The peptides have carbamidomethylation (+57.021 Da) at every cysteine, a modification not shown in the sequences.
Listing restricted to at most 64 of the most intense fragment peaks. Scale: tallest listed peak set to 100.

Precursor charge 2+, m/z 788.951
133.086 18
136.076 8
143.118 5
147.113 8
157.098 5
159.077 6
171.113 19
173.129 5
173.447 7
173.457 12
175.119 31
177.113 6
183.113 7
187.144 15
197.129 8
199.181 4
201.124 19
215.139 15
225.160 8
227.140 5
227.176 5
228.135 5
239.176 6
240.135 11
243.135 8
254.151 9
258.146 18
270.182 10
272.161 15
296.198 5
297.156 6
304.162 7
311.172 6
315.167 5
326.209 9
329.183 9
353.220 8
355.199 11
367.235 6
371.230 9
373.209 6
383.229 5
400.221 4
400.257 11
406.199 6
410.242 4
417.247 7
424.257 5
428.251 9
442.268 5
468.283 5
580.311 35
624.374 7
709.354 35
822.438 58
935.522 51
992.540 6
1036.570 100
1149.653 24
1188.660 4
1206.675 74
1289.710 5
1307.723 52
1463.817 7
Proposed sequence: LGVTGLTLIEYLER
Estimated confidence: confident
Mods: none | Matched intensity: 83% | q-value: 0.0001 | Protein match: Small ribosomal subunit protein uS4 (rpsD, Q8RE43) | Protein positions: 75-88 | Protein's organism: Fusobacterium nucleatum | Measured neutral mass: 1575.887 Da
What each peak is:
- 136.076: Imm-Y
- 143.118: a2
- 157.098: GV internal
- 159.077: TG internal
- 171.113: b2
- 173.129: VT-CO internal
- 175.119: y1
- 183.113: VT-H2O internal
- 187.144: LT-CO internal
- 197.129: LT-H2O internal
- 199.181: LI-CO internal
- 201.124: VT internal
- 215.139: LT internal
- 227.176: LI internal
- 240.135: GVT-H2O internal
- 243.135: IE internal
- 254.151: TGL-H2O internal
- 258.146: GVT internal
- 270.182: b3
- 272.161: TGL internal
- 304.162: y2
- 315.167: GVTG internal
- 353.220: b4-H2O
- 371.230: b4
- 373.209: TGLT internal
- 400.221: y3-NH3
- 400.257: a5
- 406.199: IEY internal
- 410.242: b5-H2O
- 417.247: y3
- 428.251: b5
- 580.311: y4
- 624.374: b7-H2O
- 709.354: y5
- 822.438: y6
- 935.522: y7
- 1036.570: y8
- 1149.653: y9
- 1188.660: y10-H2O
- 1206.675: y10
- 1289.710: y11-H2O
- 1307.723: y11
- 1463.817: y13

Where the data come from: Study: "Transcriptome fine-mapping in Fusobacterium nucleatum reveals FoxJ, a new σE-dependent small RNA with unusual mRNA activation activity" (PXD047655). Taxonomy: Fusobacterium nucleatum subsp. nucleatum ATCC 23726. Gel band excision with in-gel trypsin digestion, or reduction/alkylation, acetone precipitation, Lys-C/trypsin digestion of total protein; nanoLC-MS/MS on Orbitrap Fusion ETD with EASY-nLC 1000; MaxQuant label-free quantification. Conditions of this sample: strain: ATCC 23726; material: cells; genome: NZ_CP028109.1. Cleavage enzyme: trypsin. These are HCD spectra acquired on Orbitrap Fusion.